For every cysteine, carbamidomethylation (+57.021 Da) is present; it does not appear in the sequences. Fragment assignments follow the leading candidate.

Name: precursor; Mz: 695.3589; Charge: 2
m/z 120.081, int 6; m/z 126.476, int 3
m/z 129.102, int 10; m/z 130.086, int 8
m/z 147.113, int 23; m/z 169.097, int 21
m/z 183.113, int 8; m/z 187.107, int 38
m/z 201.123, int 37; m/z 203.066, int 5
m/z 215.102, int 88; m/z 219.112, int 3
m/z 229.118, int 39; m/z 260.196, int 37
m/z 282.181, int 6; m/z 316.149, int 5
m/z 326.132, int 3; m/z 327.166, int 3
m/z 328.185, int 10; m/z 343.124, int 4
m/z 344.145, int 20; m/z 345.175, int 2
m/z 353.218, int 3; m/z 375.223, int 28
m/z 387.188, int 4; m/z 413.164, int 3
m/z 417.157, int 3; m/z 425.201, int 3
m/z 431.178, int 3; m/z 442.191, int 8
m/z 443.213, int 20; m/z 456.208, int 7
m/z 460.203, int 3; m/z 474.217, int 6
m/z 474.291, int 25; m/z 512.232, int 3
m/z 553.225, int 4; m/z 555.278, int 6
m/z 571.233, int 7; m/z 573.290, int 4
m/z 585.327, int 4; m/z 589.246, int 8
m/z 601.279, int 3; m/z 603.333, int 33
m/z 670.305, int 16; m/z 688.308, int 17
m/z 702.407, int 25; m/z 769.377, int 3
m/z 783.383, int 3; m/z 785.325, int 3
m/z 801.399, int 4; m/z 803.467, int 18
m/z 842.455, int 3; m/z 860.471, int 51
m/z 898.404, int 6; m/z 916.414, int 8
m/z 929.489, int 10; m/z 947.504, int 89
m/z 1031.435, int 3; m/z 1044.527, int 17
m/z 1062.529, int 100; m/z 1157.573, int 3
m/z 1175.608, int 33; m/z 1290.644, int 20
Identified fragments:
y1	147.113
y2	260.196
y3	375.223
y4	474.291
y5	603.333
y6	702.407
b2	229.118
b3	344.145
b4	431.178
y1-18	129.102
y1-17	130.086
y5-18	585.327
b3-18	326.132
b4-18	413.164
b7-18	769.377
a2	201.123
a3	316.149
int VEV	328.185
int VEVD	443.213
Putative peptide: DLDSRTVEVDIK
Posterior probability: 90%
Mods: none
Chemical formula: C58H100N16O23
Calculated mass: 1388.7147 Da
Mass error: -8.3 ppm
Explained intensity: 34%
Bond coverage: 9 of 11
Source protein: HMA domain-containing protein (SMACR_08246, A0A8S8ZQ87)
Protein positions: 43-54
Measured neutral mass: 1388.703 Da
Order taken from the database: D1-L2, R5-T6

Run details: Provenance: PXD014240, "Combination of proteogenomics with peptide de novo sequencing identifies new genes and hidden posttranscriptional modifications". The sample analysed here came from Sordaria macrospora. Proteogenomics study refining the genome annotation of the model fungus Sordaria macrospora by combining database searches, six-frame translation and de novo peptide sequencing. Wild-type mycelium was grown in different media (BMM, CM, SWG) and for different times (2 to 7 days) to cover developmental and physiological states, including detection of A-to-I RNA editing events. Recorded for this sample: strain: R19027 (wild type); genotype: wild type; genome: PRJNA391581; material: mycelium; time: 7 days; medium: BMM liquid medium; method: trypsin digestion, pH 8. The proteins had been digested by trypsin.